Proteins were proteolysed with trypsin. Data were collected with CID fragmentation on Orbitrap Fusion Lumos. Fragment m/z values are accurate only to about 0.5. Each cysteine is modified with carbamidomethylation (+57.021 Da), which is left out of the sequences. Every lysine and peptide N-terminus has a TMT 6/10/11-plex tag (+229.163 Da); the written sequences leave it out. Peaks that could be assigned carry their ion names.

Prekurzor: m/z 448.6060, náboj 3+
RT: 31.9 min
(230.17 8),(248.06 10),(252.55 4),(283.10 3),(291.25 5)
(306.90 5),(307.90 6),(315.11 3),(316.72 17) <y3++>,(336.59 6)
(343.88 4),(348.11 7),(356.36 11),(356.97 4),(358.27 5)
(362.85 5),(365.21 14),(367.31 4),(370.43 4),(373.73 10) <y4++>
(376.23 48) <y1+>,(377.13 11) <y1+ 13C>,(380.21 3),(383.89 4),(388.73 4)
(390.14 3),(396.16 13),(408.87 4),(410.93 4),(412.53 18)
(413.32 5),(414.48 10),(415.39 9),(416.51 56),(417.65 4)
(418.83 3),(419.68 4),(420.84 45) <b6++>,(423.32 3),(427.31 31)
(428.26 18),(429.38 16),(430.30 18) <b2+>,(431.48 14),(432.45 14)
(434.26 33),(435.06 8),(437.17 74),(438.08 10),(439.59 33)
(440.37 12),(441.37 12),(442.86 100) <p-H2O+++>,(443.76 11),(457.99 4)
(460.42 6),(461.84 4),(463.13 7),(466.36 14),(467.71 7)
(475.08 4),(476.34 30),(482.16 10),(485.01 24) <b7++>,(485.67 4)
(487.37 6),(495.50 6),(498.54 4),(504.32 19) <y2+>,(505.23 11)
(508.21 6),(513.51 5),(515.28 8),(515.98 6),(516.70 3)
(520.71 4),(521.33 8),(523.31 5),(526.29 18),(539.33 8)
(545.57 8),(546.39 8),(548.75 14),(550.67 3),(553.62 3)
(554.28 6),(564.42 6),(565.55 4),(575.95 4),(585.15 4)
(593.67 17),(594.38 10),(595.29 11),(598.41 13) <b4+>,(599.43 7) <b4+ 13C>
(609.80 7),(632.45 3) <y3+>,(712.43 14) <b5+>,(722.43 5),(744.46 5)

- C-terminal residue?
  Lysine, written K.

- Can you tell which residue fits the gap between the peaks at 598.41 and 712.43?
  Gap of 114.02 observed, consistent with residue mass 114.04 for asparagine (N).

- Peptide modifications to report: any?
  Modifications to report: none.

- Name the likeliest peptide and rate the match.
  SLPANQQK [very high, 99%]

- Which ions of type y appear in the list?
  y1, y2, y3 and y4.

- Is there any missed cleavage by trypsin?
  No site was missed.

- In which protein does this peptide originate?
  Carnosine N-methyltransferase (CARNMT1, Q8N4J0), residues 93 to 100.